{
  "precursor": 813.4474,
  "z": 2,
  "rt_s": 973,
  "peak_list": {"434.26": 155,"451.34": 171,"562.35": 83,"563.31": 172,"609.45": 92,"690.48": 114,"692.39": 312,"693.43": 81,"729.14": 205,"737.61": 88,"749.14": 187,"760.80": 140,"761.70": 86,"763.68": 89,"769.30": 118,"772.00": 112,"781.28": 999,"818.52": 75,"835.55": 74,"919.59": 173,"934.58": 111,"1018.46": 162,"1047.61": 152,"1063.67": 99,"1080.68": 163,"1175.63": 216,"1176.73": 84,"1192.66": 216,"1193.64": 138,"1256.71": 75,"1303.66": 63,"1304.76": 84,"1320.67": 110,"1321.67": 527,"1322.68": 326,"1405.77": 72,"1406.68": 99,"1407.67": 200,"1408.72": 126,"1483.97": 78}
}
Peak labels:
451.34: y1
835.55: y4
934.58: y5
1063.67: y6
1192.66: y7
434.26: b1
563.31: b2
692.39: b3
919.59: b5
1047.61: b6
1175.63: b7
562.35: y2-NH3
690.48: y3-NH3
818.52: y4-NH3
693.43: b3 isotope
1176.73: b7 isotope
1193.64: y7 isotope
First choice: [iTRAQ8plex]-EEEVQQQK[iTRAQ8plex], probability 99%
Modified residues: an iTRAQ 8-plex tag on the N-terminus and an iTRAQ 8-plex tag on K8
Molecular formula: C55[13C]14H116N18[15N]2O24
Mass error: -4.9 ppm
Neutral mass: 1624.880 Da
Stretches of unproven order: none

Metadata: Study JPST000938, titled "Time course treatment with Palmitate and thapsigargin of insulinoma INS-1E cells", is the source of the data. Sample organism: Rattus rattus. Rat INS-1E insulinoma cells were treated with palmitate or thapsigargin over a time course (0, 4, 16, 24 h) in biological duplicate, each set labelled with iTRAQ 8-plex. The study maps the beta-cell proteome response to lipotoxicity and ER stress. Recorded for this sample: material: INS-1E insulinoma cells; strain: INS-1E. The proteins had been digested by trypsin. Fragmentation: CID; instrument: LTQ Orbitrap Velos. Low-resolution MS/MS; allow 0.5 m/z on fragment masses.